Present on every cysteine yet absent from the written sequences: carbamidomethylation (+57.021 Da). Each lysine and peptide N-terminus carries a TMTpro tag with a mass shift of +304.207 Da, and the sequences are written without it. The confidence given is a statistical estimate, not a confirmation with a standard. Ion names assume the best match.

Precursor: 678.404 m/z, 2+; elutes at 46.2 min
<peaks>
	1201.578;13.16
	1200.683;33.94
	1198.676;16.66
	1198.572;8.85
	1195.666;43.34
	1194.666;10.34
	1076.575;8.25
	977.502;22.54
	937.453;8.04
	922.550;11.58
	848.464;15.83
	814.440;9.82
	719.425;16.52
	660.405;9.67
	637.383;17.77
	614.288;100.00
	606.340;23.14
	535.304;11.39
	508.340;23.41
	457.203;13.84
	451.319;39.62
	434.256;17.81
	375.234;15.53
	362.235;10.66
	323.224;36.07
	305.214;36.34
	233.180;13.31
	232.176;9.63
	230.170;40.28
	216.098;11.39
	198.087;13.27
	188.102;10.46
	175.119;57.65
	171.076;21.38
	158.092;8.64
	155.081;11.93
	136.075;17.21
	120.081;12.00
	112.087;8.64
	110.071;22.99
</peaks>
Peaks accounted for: y1 +K 451.319 | y2 +G 508.340 | y3 +E 637.383 | y6 +TAI 922.550 | b1 +E 434.256 | b2 +T 535.304 | b3 +A 606.340 | b4 +I 719.425 | b5 +E 848.464 | whole tag 305.214
Leading candidate: ETAIEGK
P(correct): 99%
Other possibilities: none
Mods: only the fixed ones; Elemental formula: C47[13C]14H104N10[15N]4O19; Theoretical neutral mass: 1354.7953 Da; Bond coverage: 6 of 6; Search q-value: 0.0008; Protein: Nestin (NES, P48681); Location: 508-514; Protein's organism: Homo sapiens; Measured neutral mass: 1354.793 Da; Residues whose order the peaks leave open: none

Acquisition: Sample origin: Homo sapiens. The protease used was trypsin. Tandem mass spectra were obtained on Orbitrap Exploris 480 by means of HCD fragmentation.